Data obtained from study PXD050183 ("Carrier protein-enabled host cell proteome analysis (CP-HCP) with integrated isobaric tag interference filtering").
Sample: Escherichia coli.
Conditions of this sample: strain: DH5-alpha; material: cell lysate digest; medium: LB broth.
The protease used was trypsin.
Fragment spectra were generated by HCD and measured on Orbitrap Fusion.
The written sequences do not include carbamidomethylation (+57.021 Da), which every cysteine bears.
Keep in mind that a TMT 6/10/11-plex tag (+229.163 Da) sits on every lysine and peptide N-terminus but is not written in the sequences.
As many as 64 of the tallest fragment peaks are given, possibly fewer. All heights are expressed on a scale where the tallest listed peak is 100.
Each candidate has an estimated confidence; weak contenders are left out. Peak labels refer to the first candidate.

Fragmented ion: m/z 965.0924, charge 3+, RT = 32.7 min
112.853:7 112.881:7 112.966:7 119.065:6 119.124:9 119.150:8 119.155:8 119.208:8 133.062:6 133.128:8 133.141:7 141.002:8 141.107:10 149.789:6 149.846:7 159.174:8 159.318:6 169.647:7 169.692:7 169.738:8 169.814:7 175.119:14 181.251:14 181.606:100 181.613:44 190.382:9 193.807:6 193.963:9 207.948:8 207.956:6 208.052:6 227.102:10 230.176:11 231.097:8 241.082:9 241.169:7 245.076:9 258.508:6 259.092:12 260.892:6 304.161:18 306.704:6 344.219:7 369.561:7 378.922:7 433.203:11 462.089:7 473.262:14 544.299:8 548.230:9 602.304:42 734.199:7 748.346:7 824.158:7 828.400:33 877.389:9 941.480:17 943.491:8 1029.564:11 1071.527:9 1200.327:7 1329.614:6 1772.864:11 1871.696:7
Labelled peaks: y1 +R (175.119), y2 +E (304.161), y3 +E (433.203), y4 +D (548.230), y6 +TV (748.346), y7 +E (877.389), b1 +N (344.219), b2 +E (473.262), b3 +E (602.304), b5 +PE (828.400), b6 +I (941.480)
Proposed sequence: NEEPEIEEEIDESEDETVDEER
Certainty: very strong
Chemical formula: C114[13C]4H182N27[15N]O56; Theoretical neutral mass: 2892.2359 Da; Precursor error: +6.7 ppm; Bond coverage: 11 of 21; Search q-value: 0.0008; From protein: Cell division protein DamX (damX, Q8X826)